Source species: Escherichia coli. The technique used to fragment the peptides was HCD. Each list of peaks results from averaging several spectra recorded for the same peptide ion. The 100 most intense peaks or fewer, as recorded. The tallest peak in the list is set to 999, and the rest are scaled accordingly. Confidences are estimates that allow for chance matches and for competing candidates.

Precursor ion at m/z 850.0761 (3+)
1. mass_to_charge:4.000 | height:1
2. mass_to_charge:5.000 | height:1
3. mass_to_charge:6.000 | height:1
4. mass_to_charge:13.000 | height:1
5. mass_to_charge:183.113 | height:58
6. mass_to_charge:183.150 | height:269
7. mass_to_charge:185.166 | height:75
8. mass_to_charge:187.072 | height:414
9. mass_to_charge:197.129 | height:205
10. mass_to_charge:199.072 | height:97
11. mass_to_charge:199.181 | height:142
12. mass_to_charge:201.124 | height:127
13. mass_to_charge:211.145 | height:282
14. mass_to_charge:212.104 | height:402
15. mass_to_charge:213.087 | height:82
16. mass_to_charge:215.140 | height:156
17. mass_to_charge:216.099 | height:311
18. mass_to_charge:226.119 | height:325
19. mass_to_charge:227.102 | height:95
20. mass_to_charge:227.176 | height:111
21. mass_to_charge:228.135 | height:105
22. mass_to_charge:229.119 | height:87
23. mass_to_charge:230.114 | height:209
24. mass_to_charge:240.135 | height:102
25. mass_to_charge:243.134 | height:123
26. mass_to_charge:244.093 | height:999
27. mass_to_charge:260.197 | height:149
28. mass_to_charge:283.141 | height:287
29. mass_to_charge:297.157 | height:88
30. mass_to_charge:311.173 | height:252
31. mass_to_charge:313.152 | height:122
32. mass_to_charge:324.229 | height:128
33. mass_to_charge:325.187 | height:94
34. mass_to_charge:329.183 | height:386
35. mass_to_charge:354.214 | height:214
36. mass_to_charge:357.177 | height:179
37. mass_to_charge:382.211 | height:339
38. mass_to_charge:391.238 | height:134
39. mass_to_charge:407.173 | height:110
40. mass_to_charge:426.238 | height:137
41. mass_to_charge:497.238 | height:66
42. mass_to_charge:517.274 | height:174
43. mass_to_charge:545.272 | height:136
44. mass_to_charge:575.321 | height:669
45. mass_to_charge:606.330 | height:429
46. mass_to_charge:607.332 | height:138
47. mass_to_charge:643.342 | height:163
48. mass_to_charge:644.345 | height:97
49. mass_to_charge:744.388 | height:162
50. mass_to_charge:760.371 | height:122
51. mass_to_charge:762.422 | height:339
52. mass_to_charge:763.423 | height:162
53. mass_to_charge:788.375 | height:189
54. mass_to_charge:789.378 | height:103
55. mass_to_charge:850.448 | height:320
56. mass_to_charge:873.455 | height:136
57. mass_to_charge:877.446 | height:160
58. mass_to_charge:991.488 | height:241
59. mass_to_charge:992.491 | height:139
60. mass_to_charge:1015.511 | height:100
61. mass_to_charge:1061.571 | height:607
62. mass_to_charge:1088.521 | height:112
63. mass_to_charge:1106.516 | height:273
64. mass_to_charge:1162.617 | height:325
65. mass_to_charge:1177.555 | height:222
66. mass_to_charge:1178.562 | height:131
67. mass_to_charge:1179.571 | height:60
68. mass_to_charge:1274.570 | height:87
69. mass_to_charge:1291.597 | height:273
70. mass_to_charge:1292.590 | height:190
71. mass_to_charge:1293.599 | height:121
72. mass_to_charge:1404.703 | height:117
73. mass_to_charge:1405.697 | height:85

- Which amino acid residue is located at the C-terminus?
  K, that is, lysine.

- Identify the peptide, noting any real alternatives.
  1. DAGIPQGVYGWLNADNDGVSQMIK | 99%

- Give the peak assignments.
  187.07 = b2 | 216.10 = a3 | 244.09 = b3 | 260.20 = y2 | 283.14 = int. PQG | 329.18 = a4 | 357.18 = b4 | 382.21 = int. PQGV | 391.24 = y3 | 407.17 = int. YGW | 545.27 = int. PQGVY | 606.33 = y5 | 607.33 = y5 iso1 | 762.42 = y7 | 763.42 = y7 iso1 | 877.45 = y8 | 991.49 = y9 | 992.49 = y9 iso1 | 1106.52 = y10 | 1177.56 = y11 | 1178.56 = y11 iso1 | 1179.57 = y11 iso2 | 1274.57 = y12-NH3 | 1291.60 = y12 | 1292.59 = y12 iso1 | 1293.60 = y12 iso2

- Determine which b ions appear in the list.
  b2, b3 and b4.

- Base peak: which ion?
  Peak at m/z 244.093, assigned b3: the first 3 residues (DAG), charge 1+.